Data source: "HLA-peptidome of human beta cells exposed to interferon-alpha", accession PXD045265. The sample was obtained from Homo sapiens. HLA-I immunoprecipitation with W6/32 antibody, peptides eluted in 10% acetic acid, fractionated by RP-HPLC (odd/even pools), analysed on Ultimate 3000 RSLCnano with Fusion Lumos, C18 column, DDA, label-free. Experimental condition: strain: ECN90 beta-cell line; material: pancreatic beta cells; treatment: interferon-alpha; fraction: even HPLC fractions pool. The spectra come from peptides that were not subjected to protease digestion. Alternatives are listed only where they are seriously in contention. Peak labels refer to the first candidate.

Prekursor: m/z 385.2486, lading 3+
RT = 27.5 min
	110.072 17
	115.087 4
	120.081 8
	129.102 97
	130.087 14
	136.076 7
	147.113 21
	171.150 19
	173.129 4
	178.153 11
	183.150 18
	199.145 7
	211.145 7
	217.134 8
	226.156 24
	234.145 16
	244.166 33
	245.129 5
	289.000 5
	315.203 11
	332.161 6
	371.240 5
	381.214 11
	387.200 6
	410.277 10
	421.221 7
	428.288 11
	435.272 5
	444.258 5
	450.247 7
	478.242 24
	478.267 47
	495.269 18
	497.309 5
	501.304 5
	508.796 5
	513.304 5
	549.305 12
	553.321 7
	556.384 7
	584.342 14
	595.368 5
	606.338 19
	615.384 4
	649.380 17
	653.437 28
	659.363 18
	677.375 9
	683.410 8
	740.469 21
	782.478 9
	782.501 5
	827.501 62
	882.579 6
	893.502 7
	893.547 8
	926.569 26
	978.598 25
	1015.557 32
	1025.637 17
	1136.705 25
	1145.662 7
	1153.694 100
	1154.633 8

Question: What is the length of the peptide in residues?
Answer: 11 residues.

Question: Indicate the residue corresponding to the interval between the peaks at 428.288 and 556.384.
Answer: With a residue mass of 128.095, lysine (K) matches the gap of 128.096.

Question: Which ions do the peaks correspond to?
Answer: y1 (147.11), y2 (244.17), y3 (315.20), y4 (428.29), y5 (556.38), y6 (653.44), y7 (740.47), y8 (827.50), y9 (926.57), y10 (1025.64), b5 (501.30), y1-H2O (129.10), y1-NH3 (130.09), y2-H2O (226.16), y4-H2O (410.28), b2-NH3 (211.15), b9-NH3 (893.55)

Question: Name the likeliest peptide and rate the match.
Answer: KVVSSPKLAPK
Confidence: 99%

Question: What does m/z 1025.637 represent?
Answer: m/z 1025.637 is y10: the last 10 residues (VVSSPKLAPK), charge 1+.

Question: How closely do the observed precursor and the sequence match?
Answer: The m/z should be 385.2483 in theory, so the error is +0.8 ppm.

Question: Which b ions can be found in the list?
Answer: b5.

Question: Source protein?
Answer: Zinc finger CCCH domain-containing protein 11A (ZC3H11A, O75152), residues 659 to 669; the same sequence is also encoded elsewhere (other genes: 2).